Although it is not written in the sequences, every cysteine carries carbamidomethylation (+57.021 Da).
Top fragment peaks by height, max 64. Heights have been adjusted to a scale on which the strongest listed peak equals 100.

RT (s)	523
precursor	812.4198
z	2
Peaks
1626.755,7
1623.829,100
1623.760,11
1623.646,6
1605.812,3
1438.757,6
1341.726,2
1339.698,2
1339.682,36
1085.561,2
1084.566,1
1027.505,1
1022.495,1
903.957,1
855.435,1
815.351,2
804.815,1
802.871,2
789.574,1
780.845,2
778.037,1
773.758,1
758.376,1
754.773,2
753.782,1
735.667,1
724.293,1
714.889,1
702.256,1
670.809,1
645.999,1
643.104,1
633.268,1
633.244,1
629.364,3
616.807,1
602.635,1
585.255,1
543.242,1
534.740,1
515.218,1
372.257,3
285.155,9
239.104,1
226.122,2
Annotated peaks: y3 at 372.257 | y5 at 629.364 | y10 at 1084.566 | y13 at 1339.682 | y14 at 1438.757 | b3 at 285.155 | precursor at 1623.829 | PSGDVE internal at 585.255
Best candidate: NAVPASPSGDVEQPKK (highly likely, 90%)
Modifications: none | Formula: C69H114N20O25 | Explained intensity: 69% | Bonds covered: 5 of 15 | Taxon: Akkermansia muciniphila | Order taken from the database: N1-A2, P4-S6, P7-V11, E12-Q13, P14-K16

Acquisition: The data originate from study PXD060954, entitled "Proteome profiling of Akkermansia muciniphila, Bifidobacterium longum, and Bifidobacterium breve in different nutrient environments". Species of origin: Akkermansia muciniphila ATCC BAA-835. Sample details: strain: ATCC BAA-835; treatment: monoculture; medium: BHI base medium; material: cell pellet; time: 24 h. For digestion, trypsin was used. Note that the instrument was timsTOF Pro.